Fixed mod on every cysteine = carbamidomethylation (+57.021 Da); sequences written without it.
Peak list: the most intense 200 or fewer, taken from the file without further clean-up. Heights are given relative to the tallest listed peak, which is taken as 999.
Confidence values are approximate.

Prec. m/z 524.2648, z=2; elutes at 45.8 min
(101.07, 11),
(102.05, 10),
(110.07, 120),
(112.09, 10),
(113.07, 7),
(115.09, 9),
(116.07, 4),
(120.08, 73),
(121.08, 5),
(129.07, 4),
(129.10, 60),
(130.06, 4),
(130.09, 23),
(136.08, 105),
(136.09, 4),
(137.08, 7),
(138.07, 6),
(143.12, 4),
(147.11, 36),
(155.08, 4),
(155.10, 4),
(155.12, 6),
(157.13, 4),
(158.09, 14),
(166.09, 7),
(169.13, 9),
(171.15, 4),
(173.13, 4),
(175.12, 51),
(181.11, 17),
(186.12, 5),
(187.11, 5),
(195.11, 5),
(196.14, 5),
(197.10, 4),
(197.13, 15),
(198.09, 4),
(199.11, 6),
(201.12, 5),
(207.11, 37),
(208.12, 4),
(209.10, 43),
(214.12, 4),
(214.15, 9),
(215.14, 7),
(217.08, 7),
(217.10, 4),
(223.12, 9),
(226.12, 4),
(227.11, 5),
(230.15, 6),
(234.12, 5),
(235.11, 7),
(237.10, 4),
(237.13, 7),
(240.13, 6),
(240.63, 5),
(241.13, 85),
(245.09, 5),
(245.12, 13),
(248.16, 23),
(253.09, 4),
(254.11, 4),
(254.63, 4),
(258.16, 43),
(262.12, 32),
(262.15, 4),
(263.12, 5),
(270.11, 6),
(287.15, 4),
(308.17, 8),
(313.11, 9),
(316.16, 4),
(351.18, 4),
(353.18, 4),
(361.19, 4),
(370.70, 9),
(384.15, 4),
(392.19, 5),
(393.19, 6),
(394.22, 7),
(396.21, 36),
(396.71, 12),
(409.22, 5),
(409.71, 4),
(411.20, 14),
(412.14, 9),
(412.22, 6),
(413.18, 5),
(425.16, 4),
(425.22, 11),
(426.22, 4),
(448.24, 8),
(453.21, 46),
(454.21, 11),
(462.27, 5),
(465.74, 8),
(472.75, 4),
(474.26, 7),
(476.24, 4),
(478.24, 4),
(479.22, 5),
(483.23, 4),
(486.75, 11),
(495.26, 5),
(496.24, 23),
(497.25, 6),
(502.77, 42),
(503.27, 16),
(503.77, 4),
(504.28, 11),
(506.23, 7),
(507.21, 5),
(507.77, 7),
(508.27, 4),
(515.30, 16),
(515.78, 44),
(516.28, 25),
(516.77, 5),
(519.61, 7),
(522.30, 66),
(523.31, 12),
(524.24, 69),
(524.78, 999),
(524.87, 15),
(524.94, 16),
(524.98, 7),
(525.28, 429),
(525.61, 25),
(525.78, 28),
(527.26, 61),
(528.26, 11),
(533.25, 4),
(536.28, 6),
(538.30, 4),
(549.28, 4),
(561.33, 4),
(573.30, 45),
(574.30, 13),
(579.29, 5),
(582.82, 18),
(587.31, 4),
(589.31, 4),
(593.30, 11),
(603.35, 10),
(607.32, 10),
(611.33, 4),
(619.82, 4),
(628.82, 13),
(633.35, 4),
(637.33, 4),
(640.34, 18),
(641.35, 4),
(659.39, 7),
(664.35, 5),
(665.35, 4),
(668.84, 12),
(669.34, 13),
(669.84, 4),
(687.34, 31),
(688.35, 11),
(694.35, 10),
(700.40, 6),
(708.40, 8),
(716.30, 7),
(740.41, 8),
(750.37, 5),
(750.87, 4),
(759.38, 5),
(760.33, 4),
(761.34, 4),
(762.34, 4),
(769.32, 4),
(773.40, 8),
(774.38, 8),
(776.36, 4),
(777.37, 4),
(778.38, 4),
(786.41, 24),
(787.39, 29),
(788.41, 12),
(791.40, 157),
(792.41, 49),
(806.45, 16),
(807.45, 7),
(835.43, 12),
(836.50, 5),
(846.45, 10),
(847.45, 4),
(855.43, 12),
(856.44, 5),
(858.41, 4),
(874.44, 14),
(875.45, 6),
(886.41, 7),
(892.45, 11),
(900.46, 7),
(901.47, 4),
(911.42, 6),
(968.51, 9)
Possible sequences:
- FNVNPATER, very likely
Formula: C45H70N14O15
Mass error: +0.5 ppm
Explained intensity: 8%
Bonds covered: 5 of 8
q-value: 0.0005
Interpreted peaks: E immonium 102.05; R-NH3 immonium 112.09; F immonium 120.08; F immonium isotope 121.08; y1-NH3 158.09; y1 175.12; a2 234.12; b2-NH3 245.09; b2 262.12; b2 isotope 263.12; y5^2 287.15; b3 361.19; y5 573.30; y5 isotope 574.30; y6 687.34; y6 isotope 688.35; y7 786.41; y8 900.46

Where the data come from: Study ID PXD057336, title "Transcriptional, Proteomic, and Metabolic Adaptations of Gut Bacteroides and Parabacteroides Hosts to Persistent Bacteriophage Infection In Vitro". Protease used: trypsin. Spectra were recorded on Orbitrap Exploris 480 using HCD fragmentation.